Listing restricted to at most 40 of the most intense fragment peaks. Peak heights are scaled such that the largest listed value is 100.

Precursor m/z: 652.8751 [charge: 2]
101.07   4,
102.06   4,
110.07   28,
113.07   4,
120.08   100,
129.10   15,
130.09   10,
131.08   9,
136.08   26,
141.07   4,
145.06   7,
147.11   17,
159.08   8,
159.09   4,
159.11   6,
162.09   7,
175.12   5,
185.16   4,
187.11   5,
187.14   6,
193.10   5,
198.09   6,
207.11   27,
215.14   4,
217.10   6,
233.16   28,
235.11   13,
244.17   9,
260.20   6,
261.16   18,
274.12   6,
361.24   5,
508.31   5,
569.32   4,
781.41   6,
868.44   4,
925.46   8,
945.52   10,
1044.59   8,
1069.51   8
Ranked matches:
- FLVSVQEEILK (leaning, 75%)
Precursor neutral mass: 1303.736 Da
Fragment assignments: 120.08 imm(F) | 233.16 a2 | 261.16 b2 | 147.11 y1 | 129.10 y1-18 | 945.52 y8 | 130.09 y1-17 | 1044.59 y9 | 159.11 int. VS-28 | 260.20 y2 | 187.11 int. VS | 102.06 imm(E) | 101.07 imm(Q)

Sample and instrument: Sample species: Drosophila melanogaster. Digestion protease: trypsin. Which instrument and fragmentation? Q Exactive and HCD.